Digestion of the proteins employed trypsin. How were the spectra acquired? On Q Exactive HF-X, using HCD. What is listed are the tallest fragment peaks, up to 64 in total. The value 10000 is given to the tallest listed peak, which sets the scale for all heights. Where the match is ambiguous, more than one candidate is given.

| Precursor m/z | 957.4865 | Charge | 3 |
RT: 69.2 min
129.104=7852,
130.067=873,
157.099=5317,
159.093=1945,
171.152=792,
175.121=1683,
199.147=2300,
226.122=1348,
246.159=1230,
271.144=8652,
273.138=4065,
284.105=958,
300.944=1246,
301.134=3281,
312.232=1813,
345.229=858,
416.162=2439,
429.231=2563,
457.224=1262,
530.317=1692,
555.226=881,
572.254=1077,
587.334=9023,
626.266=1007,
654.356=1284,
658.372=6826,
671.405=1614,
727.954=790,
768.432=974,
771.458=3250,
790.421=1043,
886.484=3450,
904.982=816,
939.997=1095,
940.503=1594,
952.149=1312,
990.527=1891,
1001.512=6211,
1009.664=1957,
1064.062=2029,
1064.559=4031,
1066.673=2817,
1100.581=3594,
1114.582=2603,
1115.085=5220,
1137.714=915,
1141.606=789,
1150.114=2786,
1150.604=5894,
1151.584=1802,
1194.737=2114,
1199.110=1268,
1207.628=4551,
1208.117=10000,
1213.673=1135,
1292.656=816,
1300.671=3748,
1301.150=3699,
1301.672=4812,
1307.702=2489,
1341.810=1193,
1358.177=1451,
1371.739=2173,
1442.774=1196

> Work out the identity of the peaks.
175.12 = y1 +R | 246.16 = y2 +A | 345.23 = y3 +V | 587.33 = y6 +GGQ | 658.37 = y7 +A | 771.46 = y8 +L | 886.48 = y9 +D | 1001.51 = y10 +D | 1100.58 = y11 +V | 1213.67 = y12 +L | 1371.74 = y14 +AS | 1442.77 = y15 +A | 790.42 = y16++ +H | 940.00 = y19++ +ALD | 990.53 = y20++ +T | 1064.06 = y21++ +F | 1114.58 = y22++ +T | 157.10 = b2 +GV | 271.14 = b3 +N | 457.22 = b4 +W | 572.25 = b5 +D | 1199.11 = y24-NH3++ | 555.23 = b5-NH3 | 626.27 = b6-NH3 | 129.10 = a2 | 429.23 = a4 | 273.14 = internal NW-CO | 301.13 = internal NW | 416.16 = internal NWD | 159.09 = W immonium | 940.50 = y19++ isotope | 1064.56 = y21++ isotope | 1115.09 = y22++ isotope

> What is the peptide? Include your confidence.
GVNWDATFTALDHAASLVDDLAGGQVAR
Probability correct: 0.99